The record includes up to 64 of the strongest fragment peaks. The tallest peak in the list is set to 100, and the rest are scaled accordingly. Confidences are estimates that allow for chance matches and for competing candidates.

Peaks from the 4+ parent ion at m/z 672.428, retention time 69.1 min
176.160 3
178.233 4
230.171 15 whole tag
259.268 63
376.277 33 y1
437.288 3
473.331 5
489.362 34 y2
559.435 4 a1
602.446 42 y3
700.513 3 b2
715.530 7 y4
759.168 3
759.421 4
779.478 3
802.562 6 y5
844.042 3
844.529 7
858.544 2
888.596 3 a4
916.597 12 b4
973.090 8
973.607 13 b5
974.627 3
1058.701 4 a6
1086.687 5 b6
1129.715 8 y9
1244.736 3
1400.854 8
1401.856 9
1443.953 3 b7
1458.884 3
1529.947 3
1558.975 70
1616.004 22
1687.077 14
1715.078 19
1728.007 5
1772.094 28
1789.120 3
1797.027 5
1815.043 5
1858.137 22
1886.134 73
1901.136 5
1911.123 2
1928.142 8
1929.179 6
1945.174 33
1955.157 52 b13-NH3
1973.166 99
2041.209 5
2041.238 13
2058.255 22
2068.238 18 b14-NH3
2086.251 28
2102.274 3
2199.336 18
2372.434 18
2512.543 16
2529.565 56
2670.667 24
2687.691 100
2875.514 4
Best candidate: [+229.1629]-K[+229.1629]LSEGIK[+229.1629]NGVGNSILIK[+229.1629] (99%)
Formula: C110[13C]16H220N26[15N]4O32
Matched intensity: 23%
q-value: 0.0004
Protein's organism: Bacillus subtilis
Observed mass: 2685.683 Da

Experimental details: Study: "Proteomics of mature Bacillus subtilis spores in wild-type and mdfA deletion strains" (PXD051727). Taxonomy: Bacillus subtilis PY79. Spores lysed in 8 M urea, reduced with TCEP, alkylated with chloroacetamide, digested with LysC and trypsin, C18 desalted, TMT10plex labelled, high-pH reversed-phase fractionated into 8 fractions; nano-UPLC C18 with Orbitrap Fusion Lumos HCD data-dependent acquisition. Conditions of this sample: strain: PY79; material: mature spores; extract: high pH reversed-phase peptide fraction; fraction: 7. Proteolysis was carried out with trypsin.